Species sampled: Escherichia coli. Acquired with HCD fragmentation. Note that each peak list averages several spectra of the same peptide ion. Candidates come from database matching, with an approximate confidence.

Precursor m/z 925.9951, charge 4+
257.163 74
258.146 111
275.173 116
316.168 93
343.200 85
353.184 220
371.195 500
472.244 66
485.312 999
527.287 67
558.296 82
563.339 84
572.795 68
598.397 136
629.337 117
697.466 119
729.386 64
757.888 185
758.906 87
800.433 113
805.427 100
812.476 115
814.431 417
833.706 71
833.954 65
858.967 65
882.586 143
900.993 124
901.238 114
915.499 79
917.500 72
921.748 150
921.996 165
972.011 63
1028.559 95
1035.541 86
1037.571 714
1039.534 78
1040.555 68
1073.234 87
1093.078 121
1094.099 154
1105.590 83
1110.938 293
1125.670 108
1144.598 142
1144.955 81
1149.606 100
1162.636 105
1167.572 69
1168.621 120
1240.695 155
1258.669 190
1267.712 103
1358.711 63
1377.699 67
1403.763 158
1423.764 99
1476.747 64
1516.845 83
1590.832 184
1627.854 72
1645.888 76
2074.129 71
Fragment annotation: 275.173 (y2 +QK) | 485.312 (y4 +PL) | 598.397 (y5 +I) | 697.466 (y6 +V) | 882.586 (y8 +GK) | 1125.670 (y10 +NE) | 563.339 (y10++) | 1240.695 (y11 +D) | 1403.763 (y12 +Y) | 1516.845 (y13 +L) | 1645.888 (y14 +E) | 2074.129 (y18) | 1037.571 (y18++) | 1162.636 (y20++ +HI) | 1267.712 (y22++ +PL) | 1110.938 (y29+++) | 371.195 (b4) | 1167.572 (b11) | 1377.699 (b13 +PL) | 757.888 (b14++ +H) | 1627.854 (b15 +I) | 814.431 (b15++) | 972.011 (b18++ +PFA) | 1028.559 (b19++ +I) | 1093.078 (b20++ +E) | 257.163 (y2-H2O) | 258.146 (y2-NH3) | 353.184 (b4-H2O) | 805.427 (b15-H2O++) | 343.200 (a4) | 921.748 (prec-NH3++++) | 316.168 (int PFA) | 558.296 (int PFAIE) | 921.996 (prec-NH3++++ 13C)
Match: TPATPDQAEKQPLHIPFAIELYDNEGKVIPLQK (confidence 0.99)
Molecular formula: C169H266N42O51
Calculated monoisotopic mass: 3699.9512 Da
Cleavages seen: 16 of 32
Taxon: Escherichia coli